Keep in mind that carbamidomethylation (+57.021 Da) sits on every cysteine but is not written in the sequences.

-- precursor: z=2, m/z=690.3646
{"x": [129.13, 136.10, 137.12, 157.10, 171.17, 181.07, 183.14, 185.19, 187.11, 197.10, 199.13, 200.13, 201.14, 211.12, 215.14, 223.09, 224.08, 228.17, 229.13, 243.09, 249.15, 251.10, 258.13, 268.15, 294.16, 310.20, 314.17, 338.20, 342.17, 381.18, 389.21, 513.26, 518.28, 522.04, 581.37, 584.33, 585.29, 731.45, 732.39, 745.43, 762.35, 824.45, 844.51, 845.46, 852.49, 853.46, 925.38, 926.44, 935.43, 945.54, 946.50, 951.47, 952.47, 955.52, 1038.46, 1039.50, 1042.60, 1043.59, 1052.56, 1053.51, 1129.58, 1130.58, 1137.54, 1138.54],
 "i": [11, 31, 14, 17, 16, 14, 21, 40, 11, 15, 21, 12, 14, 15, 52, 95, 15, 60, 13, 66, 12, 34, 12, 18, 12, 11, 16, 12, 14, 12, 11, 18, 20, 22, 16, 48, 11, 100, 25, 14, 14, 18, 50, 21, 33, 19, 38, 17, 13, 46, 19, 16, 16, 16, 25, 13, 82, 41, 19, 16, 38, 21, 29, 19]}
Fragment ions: y1 +R[+10.0083] (185.19), y4 +QTV (513.26), y5 +A (584.33), y6 +F (731.45), y7 +L (844.51), y8 +T (945.54), y9 +P (1042.60), y9++ (522.04), y10 +S (1129.58), b2 +SY (251.10), b3 +S (338.20), b5-H2O (518.28), a2 (223.09), a3 (310.20), imm. Y (136.10), y5 isotope (585.29), y6 isotope (732.39), y7 isotope (845.46), y8 isotope (946.50), y9 isotope (1043.59), y10 isotope (1130.58)
Best hit: SYSPTLFAQTVR[+10.0083]
Confidence: 99%
Lower-ranked matches: n/a
Calculated mass: 1378.7120 Da
Mass error: +1.9 ppm
Share of listed intensity explained: 48%
From protein: Ubiquitin conjugation factor E4 A (UBE4A, Q14139)
Location: 938-949
Protein's organism: Homo sapiens
Measured neutral mass: 1378.715 Da

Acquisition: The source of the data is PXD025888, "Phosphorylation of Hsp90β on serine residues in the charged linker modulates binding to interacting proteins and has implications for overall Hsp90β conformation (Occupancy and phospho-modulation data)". Organism of origin: Homo sapiens. The spectra were recorded on Orbitrap Fusion. Expect fragment mass errors of up to 0.5 m/z.